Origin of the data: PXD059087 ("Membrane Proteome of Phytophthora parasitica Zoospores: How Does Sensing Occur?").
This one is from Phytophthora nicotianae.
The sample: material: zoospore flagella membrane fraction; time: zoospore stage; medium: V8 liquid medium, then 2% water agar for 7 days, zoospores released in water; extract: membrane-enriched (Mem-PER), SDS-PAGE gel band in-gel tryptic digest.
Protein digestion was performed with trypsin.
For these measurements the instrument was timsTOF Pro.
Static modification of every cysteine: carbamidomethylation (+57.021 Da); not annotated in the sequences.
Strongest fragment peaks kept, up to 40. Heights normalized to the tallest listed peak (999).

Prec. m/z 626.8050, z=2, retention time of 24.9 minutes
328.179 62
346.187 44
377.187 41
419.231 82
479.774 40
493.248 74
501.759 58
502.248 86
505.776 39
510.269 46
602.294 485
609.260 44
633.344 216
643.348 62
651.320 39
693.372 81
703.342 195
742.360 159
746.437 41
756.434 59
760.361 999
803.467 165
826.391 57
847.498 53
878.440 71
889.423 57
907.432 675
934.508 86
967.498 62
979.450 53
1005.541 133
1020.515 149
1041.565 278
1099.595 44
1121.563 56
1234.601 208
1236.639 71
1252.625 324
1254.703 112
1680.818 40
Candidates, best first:
- MTLFGTPQDSR, very high, 99%
Modified residues: none
Molecular formula: C53H85N15O18S
Monoisotopic mass: 1251.5918 Da
Precursor mass error: +2.9 ppm
Explained intensity: 52%
Cleavages seen: 6 of 10
Order taken from the database: P7-R11
Fragment annotation: [(602.294, "y5"), (703.342, "y6"), (760.361, "y7"), (907.432, "y8"), (1020.515, "y9"), (1121.563, "y10"), (493.248, "b4"), (651.320, "b6"), (889.423, "y8-H2O"), (501.759, "y9-H2O 2+"), (502.248, "y9-NH3 2+"), (419.231, "internal TLFG")]